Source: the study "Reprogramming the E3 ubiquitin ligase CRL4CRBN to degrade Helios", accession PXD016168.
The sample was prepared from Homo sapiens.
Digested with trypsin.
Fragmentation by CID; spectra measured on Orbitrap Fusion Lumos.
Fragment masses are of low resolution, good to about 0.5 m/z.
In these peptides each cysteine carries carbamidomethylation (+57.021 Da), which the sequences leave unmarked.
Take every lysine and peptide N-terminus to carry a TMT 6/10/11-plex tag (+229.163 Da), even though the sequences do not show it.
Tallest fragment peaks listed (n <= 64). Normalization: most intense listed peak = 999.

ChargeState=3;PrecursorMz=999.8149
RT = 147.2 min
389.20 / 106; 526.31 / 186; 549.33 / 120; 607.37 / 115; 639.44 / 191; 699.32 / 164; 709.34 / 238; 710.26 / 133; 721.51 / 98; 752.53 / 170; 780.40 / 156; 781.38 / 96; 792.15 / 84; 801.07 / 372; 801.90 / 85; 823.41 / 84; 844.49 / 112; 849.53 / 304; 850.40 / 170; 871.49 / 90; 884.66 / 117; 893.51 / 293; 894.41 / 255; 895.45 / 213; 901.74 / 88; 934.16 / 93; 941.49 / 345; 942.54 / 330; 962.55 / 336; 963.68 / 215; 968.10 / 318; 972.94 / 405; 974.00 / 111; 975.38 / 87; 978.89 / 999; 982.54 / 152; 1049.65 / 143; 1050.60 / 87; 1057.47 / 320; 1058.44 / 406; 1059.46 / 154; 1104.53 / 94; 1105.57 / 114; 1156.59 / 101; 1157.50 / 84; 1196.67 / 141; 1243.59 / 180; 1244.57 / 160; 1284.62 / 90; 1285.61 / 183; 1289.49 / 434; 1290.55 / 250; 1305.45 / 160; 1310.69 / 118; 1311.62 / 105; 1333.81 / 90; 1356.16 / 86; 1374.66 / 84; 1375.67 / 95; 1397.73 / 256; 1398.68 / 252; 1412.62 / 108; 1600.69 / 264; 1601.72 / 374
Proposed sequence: TYINQLSM(ox)NSPEMSECDILHTLR - high
Modifications: oxidation on M8 | Elemental formula: C123[13C]4H206N33[15N]O43S3 | Precursor error: -0.5 ppm | Matched intensity: 37% | Bond coverage: 15 of 22 | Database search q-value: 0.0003 | Protein: E3 ubiquitin-protein ligase UBR4 (UBR4, Q5T4S7) | Organism: Homo sapiens | Order not fixed by the main ion series: T1-I3, P11-E12, E15-I18, T21-L22
Annotated peaks: y_3 at 389.20, y_4 at 526.31, b_3 at 607.37, y_5 at 639.44, b_4 at 721.51, y_6 or y_12++ at 752.53, y_13++ at 801.07, y_14++ at 844.49, b_5 at 849.53, b_5 13C at 850.40, y_15++ at 901.74, b_6 at 962.55, b_6 13C at 963.68, y_16++ at 975.38, b_7 at 1049.65, b_7 13C at 1050.60, y_9 at 1156.59, y_9 13C at 1157.50, b_8 at 1196.67, y_10 at 1243.59, y_10 13C at 1244.57, b_9 at 1310.69, b_9 13C at 1311.62, y_11 at 1374.66, b_10 at 1397.73, b_10 13C at 1398.68, b_22++ at 1412.62, y_13 at 1600.69